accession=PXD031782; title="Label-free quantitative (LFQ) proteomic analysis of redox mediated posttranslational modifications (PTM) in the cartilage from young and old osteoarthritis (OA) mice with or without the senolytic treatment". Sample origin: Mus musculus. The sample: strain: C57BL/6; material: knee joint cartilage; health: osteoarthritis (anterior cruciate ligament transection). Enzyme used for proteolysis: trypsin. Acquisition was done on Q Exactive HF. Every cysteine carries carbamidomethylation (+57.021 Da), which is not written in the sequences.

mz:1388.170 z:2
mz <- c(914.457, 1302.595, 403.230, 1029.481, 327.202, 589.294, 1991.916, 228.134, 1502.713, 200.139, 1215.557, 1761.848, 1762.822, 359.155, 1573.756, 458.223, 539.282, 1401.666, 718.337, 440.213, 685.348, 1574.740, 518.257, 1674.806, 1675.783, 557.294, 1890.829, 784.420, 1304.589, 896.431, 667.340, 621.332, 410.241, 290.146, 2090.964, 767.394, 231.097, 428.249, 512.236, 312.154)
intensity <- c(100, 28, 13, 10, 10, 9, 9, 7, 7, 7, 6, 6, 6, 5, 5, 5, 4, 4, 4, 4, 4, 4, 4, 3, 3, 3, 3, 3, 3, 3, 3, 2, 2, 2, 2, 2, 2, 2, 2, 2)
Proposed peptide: NLVTEQVTESTATVSWDPVEADIDR
Probability correct: 0.99
Mods: none
Chemical formula: C118H187N31O46
Theoretical neutral mass: 2774.3246 Da
Cleavages seen: 19 of 24
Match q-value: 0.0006
Protein match: Tenascin-N (Tnn, Q80Z71)
Residues: 800-824
Order taken from the database: N1-L2, T8-S10, P18-V19, D24-R25
Peaks accounted for:
  200.139 a_2
  228.134 b_2
  231.097 internal TE
  290.146 y_2
  312.154 internal DPV
  327.202 b_3
  359.155 internal TEQ
  403.230 y_3
  410.241 b_4-H2O
  428.249 b_4
  458.223 internal VTEQ
  512.236 internal PVEAD
  518.257 y_4
  539.282 b_5-H2O
  557.294 b_5
  589.294 y_5
  667.340 b_6-H2O
  685.348 b_6
  718.337 y_6
  767.394 b_7-NH3
  784.420 b_7
  914.457 y_8
  1029.481 y_9
  1215.557 y_10
  1302.595 y_11
  1401.666 y_12
  1502.713 y_13
  1573.756 y_14
  1674.806 y_15
  1991.916 y_18